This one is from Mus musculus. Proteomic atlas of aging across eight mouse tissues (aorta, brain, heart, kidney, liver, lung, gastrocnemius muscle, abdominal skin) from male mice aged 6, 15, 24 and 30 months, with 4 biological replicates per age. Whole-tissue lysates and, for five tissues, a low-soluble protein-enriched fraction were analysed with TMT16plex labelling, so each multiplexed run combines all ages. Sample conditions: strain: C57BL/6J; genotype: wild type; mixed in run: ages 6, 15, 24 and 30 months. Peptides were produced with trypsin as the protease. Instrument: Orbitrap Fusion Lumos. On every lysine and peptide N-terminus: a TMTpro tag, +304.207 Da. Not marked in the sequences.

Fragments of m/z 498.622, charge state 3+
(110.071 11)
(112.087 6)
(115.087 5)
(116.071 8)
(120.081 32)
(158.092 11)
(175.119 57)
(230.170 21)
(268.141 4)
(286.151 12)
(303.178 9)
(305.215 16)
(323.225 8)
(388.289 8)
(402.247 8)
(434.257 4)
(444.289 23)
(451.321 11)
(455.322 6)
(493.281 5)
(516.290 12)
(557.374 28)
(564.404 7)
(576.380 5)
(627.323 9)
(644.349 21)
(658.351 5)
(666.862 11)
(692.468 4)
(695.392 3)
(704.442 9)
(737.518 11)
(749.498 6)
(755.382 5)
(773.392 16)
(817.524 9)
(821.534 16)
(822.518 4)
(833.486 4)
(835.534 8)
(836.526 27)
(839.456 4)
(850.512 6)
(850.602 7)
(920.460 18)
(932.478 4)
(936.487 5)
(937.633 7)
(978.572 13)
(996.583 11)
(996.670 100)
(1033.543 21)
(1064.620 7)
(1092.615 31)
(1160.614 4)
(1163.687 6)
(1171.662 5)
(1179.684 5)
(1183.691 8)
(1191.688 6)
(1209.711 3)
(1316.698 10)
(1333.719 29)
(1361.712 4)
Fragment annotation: 112.087: Imm-R-NH3 | 120.081: Imm-F | 158.092: y1-NH3 | 175.119: y1 | 286.151: y2-NH3 | 303.178: y2 | 305.215: tag ion | 402.247: y3 | 516.290: y4 | 557.374: b2-NH3 | 627.323: y5-NH3 | 644.349: y5 | 704.442: b3-NH3 | 755.382: y6-H2O | 773.392: y6 | 822.518: a4 | 833.486: b4-NH3 | 850.512: b4 | 920.460: y7 | 978.572: b5 | 1033.543: y8 | 1064.620: a6 | 1092.615: b6 | 1163.687: a7 | 1191.688: b7
Assignment: RLFEQNVQR (prob. 0.99)
PTMs: only the fixed ones | Formula: C59[13C]7H109N19[15N]2O18 | Calculated mass: 1492.8435 Da | Matched intensity: 46% | Bonds covered: 8 of 8 | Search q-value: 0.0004 | Taxon: Mus musculus | Residues the ladder does not order: none